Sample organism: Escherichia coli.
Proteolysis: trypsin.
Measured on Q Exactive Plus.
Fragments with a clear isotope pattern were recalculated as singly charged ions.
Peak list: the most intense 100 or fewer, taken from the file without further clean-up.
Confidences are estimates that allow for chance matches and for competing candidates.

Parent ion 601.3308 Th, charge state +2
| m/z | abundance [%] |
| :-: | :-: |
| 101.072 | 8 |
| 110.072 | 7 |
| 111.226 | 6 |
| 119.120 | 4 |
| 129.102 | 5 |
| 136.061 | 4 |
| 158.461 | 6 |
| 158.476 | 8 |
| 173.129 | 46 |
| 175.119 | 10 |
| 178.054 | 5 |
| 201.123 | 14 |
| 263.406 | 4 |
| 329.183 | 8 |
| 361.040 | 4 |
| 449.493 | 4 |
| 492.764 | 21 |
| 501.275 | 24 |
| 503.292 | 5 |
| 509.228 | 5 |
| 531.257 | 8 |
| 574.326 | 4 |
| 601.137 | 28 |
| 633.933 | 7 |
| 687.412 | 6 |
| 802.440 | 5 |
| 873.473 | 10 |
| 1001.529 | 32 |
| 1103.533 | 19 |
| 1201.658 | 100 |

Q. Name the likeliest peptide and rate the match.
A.
* SIQADIAAKER, 99%

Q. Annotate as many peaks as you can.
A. imm(Q) = 101.072; a2 = 173.129; y1 = 175.119; b2 = 201.123; b3 = 329.183; y9-NH3(2+) = 492.764; y9(2+) = 501.275; y4 = 503.292; y5 = 574.326; y6 = 687.412; y7 = 802.440; y8 = 873.473; y9 = 1001.529

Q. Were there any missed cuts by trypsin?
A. 1 missed, following K9.

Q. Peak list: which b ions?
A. b2 and b3.

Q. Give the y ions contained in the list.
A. y1, y4, y5, y6, y7, y8 and y9.